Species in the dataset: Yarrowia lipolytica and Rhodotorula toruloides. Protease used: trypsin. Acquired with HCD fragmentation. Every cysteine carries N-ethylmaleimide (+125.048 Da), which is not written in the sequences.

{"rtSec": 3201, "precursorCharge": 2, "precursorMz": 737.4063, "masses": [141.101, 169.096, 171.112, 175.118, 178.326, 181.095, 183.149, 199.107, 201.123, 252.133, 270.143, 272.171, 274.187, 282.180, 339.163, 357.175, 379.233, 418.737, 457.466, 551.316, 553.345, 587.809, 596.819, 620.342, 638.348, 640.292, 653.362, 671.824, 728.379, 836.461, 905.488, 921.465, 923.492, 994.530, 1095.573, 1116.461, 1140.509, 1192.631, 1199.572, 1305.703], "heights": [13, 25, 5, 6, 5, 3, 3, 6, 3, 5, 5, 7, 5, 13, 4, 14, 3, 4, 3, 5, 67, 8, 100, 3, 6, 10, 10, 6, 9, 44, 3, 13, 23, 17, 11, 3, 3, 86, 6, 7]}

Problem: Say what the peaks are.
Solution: y1 at 175.118, y2 at 272.171, y5 at 553.345, y8 at 836.461, y8++ at 418.737, y9 at 923.492, y10 at 994.530, y11 at 1095.573, y12 at 1192.631, y12++ at 596.819, y13 at 1305.703, y13++ at 653.362, b2 at 169.096, b3 at 282.180, b4 at 379.233, b6 at 551.316, b7 at 638.348, b10 at 921.465, y9-H2O at 905.488, y12-H2O++ at 587.809, b7-H2O at 620.342, a2 at 141.101, internal PT-CO at 171.112, internal PT-H2O at 181.095, internal PT at 199.107, internal PTA-H2O at 252.133, internal PTA at 270.143, internal PTAS at 357.175

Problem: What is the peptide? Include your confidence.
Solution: {"APIPTASPADPALPR": 0.99}

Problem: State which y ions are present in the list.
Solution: y1, y2, y5, y8, y9, y10, y11, y12 and y13.

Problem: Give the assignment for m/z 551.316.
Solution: The signal at m/z 551.316 corresponds to b6, namely the first 6 residues (APIPTA), charge 1+.